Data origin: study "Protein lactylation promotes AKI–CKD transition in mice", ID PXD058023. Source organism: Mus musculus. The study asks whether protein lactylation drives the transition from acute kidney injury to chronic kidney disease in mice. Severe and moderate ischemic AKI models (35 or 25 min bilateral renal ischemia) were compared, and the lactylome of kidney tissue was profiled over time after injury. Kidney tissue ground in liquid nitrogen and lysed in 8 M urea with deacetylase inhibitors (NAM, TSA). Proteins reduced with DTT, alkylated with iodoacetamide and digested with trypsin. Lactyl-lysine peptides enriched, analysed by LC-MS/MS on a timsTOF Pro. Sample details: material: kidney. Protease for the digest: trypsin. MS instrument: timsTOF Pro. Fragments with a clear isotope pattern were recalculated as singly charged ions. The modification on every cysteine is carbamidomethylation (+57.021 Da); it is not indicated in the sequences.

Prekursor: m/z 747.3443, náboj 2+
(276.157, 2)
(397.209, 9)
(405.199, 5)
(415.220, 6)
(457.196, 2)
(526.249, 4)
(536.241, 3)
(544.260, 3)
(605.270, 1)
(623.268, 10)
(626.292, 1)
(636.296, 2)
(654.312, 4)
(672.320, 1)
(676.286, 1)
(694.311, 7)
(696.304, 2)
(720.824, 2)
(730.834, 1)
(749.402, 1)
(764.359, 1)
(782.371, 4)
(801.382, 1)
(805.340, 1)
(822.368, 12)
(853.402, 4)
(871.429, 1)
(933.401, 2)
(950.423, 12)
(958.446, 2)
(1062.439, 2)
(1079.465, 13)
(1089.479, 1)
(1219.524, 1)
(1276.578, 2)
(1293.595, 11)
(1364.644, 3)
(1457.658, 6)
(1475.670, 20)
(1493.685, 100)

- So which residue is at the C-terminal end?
  K, that is, lysine.

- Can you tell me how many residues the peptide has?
  Number of residues: 12.

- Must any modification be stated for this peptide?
  Yes, specifically hydroxyisobutyrylation on K3.

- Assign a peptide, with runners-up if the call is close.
  EAK[hydroxyisobutyryl]EQQASMEEK
Confidence in the match: probable

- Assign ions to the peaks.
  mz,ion
276.16,y(2)
405.20,y(3)
536.24,y(4)
623.27,y(5)
694.31,y(6)
822.37,y(7)
950.42,y(8)
1079.47,y(9)
1293.60,y(10)
1364.64,y(11)
415.22,b(3)
544.26,b(4)
672.32,b(5)
871.43,b(7)
958.45,b(8)
1089.48,b(9)
605.27,y(5)-H2O
676.29,y(6)-H2O
805.34,y(7)-NH3
933.40,y(8)-NH3
1062.44,y(9)-NH3
1276.58,y(10)-NH3
397.21,b(3)-H2O
526.25,b(4)-H2O
654.31,b(5)-H2O
782.37,b(6)-H2O
853.40,b(7)-H2O
1493.69,precursor

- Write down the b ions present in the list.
  b3, b4, b5, b7, b8 and b9.

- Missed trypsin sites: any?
  The peptide contains none.

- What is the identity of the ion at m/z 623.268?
  For m/z 623.268, the assignment is y(5): the last 5 residues (SMEEK), charge 1+.